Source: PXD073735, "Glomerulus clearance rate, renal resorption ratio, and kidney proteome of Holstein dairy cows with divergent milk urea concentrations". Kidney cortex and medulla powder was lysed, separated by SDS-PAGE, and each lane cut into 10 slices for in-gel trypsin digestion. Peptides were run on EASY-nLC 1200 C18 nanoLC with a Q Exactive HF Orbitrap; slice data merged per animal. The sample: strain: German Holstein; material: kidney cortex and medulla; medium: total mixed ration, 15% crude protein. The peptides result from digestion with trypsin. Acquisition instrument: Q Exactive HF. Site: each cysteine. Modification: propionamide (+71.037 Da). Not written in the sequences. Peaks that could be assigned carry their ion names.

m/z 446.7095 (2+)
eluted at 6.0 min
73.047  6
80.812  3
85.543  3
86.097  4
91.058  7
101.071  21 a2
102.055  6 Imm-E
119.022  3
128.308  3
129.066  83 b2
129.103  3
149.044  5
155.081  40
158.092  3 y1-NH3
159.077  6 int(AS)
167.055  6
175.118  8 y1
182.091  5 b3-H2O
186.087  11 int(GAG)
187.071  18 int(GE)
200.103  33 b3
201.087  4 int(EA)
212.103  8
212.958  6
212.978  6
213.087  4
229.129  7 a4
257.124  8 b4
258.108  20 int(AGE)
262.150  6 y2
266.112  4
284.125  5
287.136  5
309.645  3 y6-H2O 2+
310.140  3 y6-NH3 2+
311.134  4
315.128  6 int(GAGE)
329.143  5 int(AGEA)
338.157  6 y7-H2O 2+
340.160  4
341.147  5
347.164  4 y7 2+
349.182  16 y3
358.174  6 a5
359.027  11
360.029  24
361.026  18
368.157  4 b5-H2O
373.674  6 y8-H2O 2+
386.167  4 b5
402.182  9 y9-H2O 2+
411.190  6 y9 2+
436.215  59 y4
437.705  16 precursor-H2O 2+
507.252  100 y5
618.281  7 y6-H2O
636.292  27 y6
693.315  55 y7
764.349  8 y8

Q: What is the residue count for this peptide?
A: Length: 10 residues.

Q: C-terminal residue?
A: Residue: arginine (R).

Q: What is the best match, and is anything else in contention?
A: AGAGEASSSR
Confidence: confident, 99%
Next best: -

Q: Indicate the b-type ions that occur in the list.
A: b2, b3, b4 and b5.

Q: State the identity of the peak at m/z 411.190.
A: m/z 411.190 is y9 2+: the last 9 residues (GAGEASSSR), charge 2+.

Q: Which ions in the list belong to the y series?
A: y1, y2, y3, y4, y5, y6, y7, y8 and y9.